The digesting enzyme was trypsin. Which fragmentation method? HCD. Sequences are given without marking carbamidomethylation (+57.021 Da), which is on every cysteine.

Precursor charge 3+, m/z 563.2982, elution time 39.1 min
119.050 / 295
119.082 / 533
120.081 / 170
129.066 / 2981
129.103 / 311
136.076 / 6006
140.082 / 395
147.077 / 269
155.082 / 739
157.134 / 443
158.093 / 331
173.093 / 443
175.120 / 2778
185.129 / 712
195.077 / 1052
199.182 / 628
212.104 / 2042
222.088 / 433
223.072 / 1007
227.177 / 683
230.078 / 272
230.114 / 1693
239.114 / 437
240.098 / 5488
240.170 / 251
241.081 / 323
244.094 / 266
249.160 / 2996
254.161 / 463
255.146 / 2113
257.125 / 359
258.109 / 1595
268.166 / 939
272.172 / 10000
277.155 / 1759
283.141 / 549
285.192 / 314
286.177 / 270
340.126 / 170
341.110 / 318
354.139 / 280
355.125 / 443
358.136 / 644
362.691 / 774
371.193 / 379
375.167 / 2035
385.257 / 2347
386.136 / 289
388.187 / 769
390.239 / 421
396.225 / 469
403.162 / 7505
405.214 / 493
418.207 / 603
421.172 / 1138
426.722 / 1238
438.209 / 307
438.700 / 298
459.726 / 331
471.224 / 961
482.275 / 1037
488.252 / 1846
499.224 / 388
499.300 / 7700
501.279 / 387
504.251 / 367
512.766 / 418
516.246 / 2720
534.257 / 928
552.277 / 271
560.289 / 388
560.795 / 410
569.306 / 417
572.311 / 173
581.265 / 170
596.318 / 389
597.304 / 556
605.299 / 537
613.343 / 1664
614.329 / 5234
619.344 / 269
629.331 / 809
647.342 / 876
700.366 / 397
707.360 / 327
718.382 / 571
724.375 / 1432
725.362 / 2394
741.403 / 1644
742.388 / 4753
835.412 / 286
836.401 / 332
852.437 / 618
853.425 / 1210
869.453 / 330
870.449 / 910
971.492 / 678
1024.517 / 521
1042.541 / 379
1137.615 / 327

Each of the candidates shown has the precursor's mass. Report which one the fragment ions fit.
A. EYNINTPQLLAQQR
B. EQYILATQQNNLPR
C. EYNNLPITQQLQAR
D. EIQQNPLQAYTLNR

The answer is B, EQYILATQQNNLPR. b and y ions matched to peaks: 1 for A, 12 for B, 1 for C and 2 for D.

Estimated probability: 0.99
Peak assignments: 175.120 is y1, 272.172 is y2, 385.257 is y3, 499.300 is y4, 613.343 is y5, 741.403 is y6, 869.453 is y7, 258.109 is b2, 421.172 is b3, 534.257 is b4, 647.342 is b5, 718.382 is b6, 158.093 is y1-NH3, 254.161 is y2-H2O, 255.146 is y2-NH3, 482.275 is y4-NH3, 596.318 is y5-NH3, 724.375 is y6-NH3, 362.691 is y6-NH3^2, 852.437 is y7-NH3, 426.722 is y7-NH3^2, 1024.517 is y9-NH3, 512.766 is y9-NH3^2, 569.306 is y10-NH3^2, 240.098 is b2-H2O, 241.081 is b2-NH3, 403.162 is b3-H2O, 516.246 is b4-H2O, 629.331 is b5-H2O, 700.366 is b6-H2O, 230.114 is a2, 619.344 is a5, 155.082 is int(AT-H2O), 157.134 is int(LA-CO), 173.093 is int(AT), 185.129 is int(LA), 199.182 is int(IL-CO), 227.177 is int(IL), 249.160 is int(YI-CO), 257.125 is int(QQ), 268.166 is int(LAT-H2O), 277.155 is int(YI), 286.177 is int(LAT), 390.239 is int(YIL), 405.214 is int(QYI), 136.076 is immonium Y